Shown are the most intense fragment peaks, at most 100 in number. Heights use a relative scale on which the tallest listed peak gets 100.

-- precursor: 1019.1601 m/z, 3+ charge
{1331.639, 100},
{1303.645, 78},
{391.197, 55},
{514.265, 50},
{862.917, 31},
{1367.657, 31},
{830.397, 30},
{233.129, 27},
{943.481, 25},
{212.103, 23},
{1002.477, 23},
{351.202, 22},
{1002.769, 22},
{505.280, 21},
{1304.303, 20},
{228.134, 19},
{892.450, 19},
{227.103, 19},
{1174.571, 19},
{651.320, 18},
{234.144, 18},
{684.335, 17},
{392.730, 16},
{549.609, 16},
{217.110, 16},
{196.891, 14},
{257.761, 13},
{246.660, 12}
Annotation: 234.14 [y2 +SK], 892.45 [y8], 1367.66 [y12], 684.34 [y12^2+], 862.92 [y15^2+ +PPY], 830.40 [b6], 943.48 [b7 +L], 1331.64 [b11], 1303.65 [a11]
ID: NRPEWFLSTAEPPYPNYTYNGPNLSK (tentative, 60%) / something else (tentative, 40%)
Neutral mass: 3054.458 Da

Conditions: organism=Chlorobaculum tepidum TLS. The sample: material: whole cell lysate; time: 20 hours post incubation. The enzyme used for digestion was trypsin. Peptides were fragmented with HCD.